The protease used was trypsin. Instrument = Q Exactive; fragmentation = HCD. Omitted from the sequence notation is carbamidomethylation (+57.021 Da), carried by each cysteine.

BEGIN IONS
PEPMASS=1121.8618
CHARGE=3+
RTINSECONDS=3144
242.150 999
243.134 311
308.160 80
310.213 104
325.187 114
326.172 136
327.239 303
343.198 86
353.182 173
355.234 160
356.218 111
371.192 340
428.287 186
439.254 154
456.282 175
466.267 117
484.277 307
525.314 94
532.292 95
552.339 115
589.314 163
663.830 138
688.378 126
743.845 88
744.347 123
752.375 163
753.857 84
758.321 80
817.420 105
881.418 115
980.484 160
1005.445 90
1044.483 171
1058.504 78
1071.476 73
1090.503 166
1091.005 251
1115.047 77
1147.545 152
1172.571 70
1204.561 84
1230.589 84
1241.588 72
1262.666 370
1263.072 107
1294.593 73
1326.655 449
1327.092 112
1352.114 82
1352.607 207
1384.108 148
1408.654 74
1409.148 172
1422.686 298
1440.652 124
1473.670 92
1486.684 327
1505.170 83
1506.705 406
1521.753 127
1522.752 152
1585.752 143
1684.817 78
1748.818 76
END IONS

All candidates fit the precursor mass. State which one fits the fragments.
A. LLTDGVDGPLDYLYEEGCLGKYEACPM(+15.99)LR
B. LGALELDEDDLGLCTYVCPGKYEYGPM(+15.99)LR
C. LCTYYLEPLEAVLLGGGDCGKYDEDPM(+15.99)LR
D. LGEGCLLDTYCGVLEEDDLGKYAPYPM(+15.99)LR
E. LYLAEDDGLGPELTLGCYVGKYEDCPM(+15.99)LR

LGALELDEDDLGLCTYVCPGKYEYGPM(+15.99)LR (B). The counts of b and y ions that match are 1 for A, 23 for B, 2 for C, 1 for D and 1 for E.

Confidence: 99%
Assigned peaks: b3 (242.150) | y11 (1326.655) | int GALE (371.192) | y12 (1486.684) | int LE (243.134) | b5 (484.277) | a4 (327.239) | y12-CH4SO (1422.686) | y18^2 M+1 (1091.005) | y23-CH4SO^2 M+1 (1352.607) | a5 (456.282) | y24-CH4SO^2 M+1 (1409.148) | y8 (1044.483) | y18^2 (1090.503) | y6 (752.375) | y5 (589.314) | b4 (355.234) | y8-CH4SO (980.484) | y13-CH4SO M+1 (1522.752) | y23^2 (1384.108) | y13 (1585.752) | y11^2 (663.830) | y13-CH4SO (1521.753) | y6-CH4SO (688.378) | y24^2 (1440.652) | y12^2 M+1 (744.347) | b5-H2O (466.267) | y7 (881.418) | int LEL (356.218) | y7-CH4SO (817.420) | y4 (532.292) | y5-CH4SO (525.314) | y16^2 (1005.445) | y12^2 (743.845) | y20^2 (1204.561) | y25^2 (1505.170) | y23-CH4SO^2 (1352.114) | y18-CH4SO^2 (1058.504) | y14-CH4SO (1684.817) | y14 (1748.818) | y24-CH4SO^2 (1408.654) | b10 (1071.476) | b12 (1241.588) | y9 (1172.571)